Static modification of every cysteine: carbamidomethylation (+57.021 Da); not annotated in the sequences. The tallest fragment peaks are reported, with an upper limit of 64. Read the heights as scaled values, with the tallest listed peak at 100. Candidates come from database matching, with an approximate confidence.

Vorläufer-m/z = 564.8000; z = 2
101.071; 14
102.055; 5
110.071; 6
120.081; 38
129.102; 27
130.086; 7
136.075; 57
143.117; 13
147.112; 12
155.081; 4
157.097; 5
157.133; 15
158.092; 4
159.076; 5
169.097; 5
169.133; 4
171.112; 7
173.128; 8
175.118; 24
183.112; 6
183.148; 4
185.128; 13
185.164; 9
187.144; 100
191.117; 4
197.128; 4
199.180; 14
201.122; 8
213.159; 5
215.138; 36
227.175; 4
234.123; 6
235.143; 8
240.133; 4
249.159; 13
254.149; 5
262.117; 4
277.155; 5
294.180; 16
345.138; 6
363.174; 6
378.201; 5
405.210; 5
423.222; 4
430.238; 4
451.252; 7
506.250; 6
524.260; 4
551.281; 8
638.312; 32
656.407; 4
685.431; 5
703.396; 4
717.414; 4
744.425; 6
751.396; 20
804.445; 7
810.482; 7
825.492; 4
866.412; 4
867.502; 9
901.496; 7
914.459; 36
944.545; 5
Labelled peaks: y(1) 147.112 | y(2) 294.180 | y(3) 423.222 | y(5) 551.281 | y(6) 638.312 | y(7) 751.396 | y(8) 914.459 | b(2) 215.138 | b(3) 378.201 | y(1)-H2O 129.102 | y(1)-NH3 130.086 | y(2)-NH3 277.155 | y(3)-H2O 405.210 | b(2)-H2O 197.128 | a(2) 187.144 | int LS-CO 173.128 | int LS-H2O 183.112 | int LS 201.122 | int SGAE 345.138 | imm(E) 102.055 | imm(F) 120.081 | imm(Y) 136.075
Proposed peptide: TLYLSGAEFK, 0.99
Modifications: none
Elemental formula: C53H81N11O16
Error: -0.7 ppm
Explained intensity: 61%
Cleavages seen: 7 of 9
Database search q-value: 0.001
Precursor neutral mass: 1127.585 Da
Residues the ladder does not order: T1-L2, G6-A7

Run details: Sample details: organism: Homo sapiens; material: ancient dental calculus; protein fraction: insoluble (GuHCl). Enzyme used for proteolysis: trypsin.